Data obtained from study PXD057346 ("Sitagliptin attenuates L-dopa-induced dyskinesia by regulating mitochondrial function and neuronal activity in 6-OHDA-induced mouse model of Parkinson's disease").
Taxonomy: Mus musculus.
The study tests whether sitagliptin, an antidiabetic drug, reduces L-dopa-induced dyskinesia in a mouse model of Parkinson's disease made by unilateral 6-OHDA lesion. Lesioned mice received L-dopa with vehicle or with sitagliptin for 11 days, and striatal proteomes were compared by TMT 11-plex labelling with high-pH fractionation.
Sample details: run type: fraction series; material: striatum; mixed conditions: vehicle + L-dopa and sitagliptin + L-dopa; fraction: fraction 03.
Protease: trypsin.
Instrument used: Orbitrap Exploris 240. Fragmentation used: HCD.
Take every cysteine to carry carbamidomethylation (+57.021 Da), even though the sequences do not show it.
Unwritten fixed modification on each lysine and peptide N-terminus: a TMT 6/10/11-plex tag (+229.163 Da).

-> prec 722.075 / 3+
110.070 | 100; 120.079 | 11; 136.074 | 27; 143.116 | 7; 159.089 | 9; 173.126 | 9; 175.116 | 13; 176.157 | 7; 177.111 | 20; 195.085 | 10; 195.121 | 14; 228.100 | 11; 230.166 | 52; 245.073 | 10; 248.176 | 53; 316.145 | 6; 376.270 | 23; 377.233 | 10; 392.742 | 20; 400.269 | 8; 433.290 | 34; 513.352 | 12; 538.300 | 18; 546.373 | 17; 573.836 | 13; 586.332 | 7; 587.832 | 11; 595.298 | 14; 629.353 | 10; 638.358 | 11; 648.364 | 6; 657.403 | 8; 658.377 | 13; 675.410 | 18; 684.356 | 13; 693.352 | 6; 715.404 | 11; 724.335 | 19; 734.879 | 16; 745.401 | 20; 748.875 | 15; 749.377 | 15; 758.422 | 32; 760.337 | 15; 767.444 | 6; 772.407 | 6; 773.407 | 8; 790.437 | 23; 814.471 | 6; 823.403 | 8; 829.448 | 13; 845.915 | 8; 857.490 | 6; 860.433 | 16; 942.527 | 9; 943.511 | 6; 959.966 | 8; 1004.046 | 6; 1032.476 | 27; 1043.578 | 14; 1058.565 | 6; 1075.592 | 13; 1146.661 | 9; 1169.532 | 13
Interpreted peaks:
  376.270 y1
  433.290 y2
  546.373 y3
  675.410 y4
  790.437 y5
  392.742 b5(2+)
  1075.592 b8
  538.300 b8(2+)
  587.832 b9(2+)
  638.358 b10(2+)
  745.401 b12(2+)
  657.403 y4-18
  773.407 y5-17
  767.444 b5-17
  1058.565 b8-17
  629.353 b10-18(2+)
  316.145 internal TVD
  136.074 imm Y
  230.166 tag ion
Leading candidate: ALRVDYAGVTVDELGK
Confidence in the match: very strong
Not ruled out: -
Chemical formula: C91[13C]8H164N22[15N]2O29
Backbone bonds with an ion: 9 of 15
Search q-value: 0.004
Protein's organism: Mus musculus
Peptide ends: one end was not made by the enzyme